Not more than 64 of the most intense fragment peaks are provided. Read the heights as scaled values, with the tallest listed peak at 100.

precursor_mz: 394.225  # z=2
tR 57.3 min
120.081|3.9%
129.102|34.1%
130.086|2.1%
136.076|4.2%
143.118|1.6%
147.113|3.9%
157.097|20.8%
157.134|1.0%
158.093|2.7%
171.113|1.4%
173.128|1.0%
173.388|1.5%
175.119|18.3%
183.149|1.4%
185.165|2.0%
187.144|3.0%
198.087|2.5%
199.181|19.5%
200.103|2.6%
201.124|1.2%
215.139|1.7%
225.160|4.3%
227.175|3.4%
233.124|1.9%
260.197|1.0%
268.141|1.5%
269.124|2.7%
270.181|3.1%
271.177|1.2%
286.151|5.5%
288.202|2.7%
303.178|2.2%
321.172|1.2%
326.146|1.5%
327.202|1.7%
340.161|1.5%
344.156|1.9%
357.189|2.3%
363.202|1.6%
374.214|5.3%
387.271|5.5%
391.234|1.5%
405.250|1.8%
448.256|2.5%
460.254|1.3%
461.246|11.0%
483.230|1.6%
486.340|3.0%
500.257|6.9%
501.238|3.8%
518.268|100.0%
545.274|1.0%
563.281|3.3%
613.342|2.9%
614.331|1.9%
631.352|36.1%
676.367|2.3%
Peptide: (carb)-LIGSAQR (85%); else none of these (15%)
Elemental formula: C32H58N12O11 | Calculated mass: 786.4348 Da | Intensity explained: 72% | Bond coverage: 6 of 6
What each peak is:
a1: 129.102
int IG-CO: 143.118
b1: 157.097
y1-NH3: 158.093
int IG: 171.113
y1: 175.119
int AQ: 200.103
b2: 270.181
y2-NH3: 286.151
y2: 303.178
b3: 327.202
int GSAQ: 344.156
y3-NH3: 357.189
y3: 374.214
y4: 461.246
y5-H2O: 500.257
y5-NH3: 501.238
y5: 518.268
y6-NH3: 614.331
y6: 631.352

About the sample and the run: Proteins were proteolysed with trypsin. These are HCD spectra acquired on Orbitrap Fusion.